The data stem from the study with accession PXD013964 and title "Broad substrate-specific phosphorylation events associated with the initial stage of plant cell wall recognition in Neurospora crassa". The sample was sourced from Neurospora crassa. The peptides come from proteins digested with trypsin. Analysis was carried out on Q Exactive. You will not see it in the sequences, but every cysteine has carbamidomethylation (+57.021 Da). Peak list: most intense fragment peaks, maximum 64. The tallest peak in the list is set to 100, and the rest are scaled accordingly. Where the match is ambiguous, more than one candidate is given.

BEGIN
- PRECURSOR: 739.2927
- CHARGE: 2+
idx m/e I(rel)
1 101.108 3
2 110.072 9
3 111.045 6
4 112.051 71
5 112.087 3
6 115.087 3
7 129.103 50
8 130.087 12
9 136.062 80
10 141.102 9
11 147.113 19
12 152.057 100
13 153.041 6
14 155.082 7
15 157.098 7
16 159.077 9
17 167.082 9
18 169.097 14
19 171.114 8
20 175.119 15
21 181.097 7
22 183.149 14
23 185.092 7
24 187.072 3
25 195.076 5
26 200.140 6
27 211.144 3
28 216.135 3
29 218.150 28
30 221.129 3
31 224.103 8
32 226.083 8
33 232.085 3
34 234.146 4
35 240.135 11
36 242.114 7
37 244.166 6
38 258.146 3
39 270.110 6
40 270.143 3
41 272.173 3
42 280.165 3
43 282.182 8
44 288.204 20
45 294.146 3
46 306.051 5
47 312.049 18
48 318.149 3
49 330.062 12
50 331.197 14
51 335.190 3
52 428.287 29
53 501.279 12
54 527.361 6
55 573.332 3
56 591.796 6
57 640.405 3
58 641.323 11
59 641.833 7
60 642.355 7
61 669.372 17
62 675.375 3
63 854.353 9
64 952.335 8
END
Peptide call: KEES(ph)DS(ph)DVPIAK
Estimated confidence: probable, 90%
Formula: C55H94N14O29P2
Bond coverage: 5 of 11
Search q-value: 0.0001
Order not fixed by the main ion series: K1-E2, E3-D7, P9-I10
Explained peaks: 129.103: y1-18; 428.287: y4; 218.150: y2; 147.113: y1; 130.087: y1-17; 240.135: b2-18; 952.335: b8-98; 200.140: y2-18; 527.361: y5; 258.146: b2; 101.108: a1